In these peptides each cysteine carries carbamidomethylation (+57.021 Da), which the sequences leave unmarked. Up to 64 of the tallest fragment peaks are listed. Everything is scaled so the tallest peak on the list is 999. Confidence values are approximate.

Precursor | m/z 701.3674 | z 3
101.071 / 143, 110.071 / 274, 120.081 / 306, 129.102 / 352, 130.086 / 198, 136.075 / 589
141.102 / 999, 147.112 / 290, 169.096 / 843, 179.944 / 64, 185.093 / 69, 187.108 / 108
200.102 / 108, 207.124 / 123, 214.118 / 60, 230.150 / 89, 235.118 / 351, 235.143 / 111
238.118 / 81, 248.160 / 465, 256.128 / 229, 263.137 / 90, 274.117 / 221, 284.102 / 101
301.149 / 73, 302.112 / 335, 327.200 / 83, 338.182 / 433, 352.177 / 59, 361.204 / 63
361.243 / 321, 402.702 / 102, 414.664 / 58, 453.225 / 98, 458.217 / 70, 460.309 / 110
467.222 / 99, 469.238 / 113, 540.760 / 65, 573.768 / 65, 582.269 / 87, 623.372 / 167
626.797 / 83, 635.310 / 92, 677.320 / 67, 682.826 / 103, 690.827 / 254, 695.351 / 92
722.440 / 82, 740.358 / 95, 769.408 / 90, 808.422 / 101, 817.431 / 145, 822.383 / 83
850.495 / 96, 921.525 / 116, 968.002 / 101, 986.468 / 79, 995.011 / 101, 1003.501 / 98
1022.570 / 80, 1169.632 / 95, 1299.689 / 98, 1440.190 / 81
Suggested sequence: PASVNPHTEFTAQVYVLTK
How sure: near certain, 99%
Modified residues: none; Chemical formula: C96H148N24O29; Share of listed intensity explained: 75%; Observed mass: 2101.080 Da; Stretches of unproven order: P1-A2, V4-N5, P6-H7
Peaks accounted for: y(1) = 147.112, y(2) = 248.160, y(3) = 361.243, y(4) = 460.309, y(5) = 623.372, y(6) = 722.440, y(7) = 850.495, y(8) = 921.525, y(9) = 1022.570, y(14)²⁺ = 817.431, b(2) = 169.096, b(3) = 256.128, b(5) = 469.238, b(7)²⁺ = 352.177, b(8)²⁺ = 402.702, b(9)²⁺ = 467.222, b(10)²⁺ = 540.760, b(12)²⁺ = 626.797, b(13)²⁺ = 690.827, b(14)²⁺ = 740.358, y(1)-H2O = 129.102, y(1)-NH3 = 130.086, y(2)-H2O = 230.150, y(14)-H2O²⁺ = 808.422, b(3)-H2O = 238.118, b(9)-H2O²⁺ = 458.217, b(11)-H2O²⁺ = 582.269, a(2) = 141.102, precursor-H2O³⁺ = 695.351, int SV = 187.108, int AQ = 200.102, int PH-CO = 207.124, int VN = 214.118, int PH = 235.118, int VY-CO = 235.143, int VY = 263.137, int SVN = 301.149, imm Q = 101.071, imm H = 110.071, imm F = 120.081, imm Y = 136.075

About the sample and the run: The sample was digested using trypsin. Data were collected with HCD fragmentation on Q Exactive.